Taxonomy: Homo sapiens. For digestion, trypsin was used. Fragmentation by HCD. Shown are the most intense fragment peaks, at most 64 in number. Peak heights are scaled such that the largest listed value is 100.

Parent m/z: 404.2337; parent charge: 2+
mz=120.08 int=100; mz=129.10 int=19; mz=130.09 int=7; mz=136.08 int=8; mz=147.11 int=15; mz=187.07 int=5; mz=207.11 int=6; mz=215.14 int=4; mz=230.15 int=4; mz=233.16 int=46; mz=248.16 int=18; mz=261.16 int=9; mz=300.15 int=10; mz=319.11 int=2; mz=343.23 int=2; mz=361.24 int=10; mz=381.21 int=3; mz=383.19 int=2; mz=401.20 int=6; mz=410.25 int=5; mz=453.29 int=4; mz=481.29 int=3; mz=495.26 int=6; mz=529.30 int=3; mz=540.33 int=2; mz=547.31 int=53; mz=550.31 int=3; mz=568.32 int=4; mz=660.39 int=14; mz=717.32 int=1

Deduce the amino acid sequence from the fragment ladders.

Precursor m/z = 404.2337, charge = 2+, neutral mass = 806.453 Da.

y series read C-terminus first; origin at water plus a proton (19.018):
y1 147.11: +128.09 = K
y2 248.16: +101.05 = T
y3 361.24: +113.08 = L/I
y? 547.31: +186.07 = a gap that fits W, or A + D, or E + G (order open)
y? 660.39: +113.08 = L/I
Mass difference, last y ion to MH+: 147.07 = F

Sequence with mass gaps: FL[186.07 Da]LTK. Read L as L or I.

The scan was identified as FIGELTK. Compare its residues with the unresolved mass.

- GE: calculated 186.064, observed 186.07
Whole peptide: calculated 806.454 Da, measured 806.453.

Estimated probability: 99%
Annotated peaks: 120.08 F immonium; 129.10 y1-H2O; 130.09 y1-NH3; 147.11 y1; 187.07 int GE; 215.14 int LT; 230.15 y2-H2O; 233.16 a2; 248.16 y2; 261.16 b2; 300.15 int IGE; 343.23 y3-H2O; 361.24 y3; 401.20 int GELT; 529.30 y5-H2O; 547.31 y5; 660.39 y6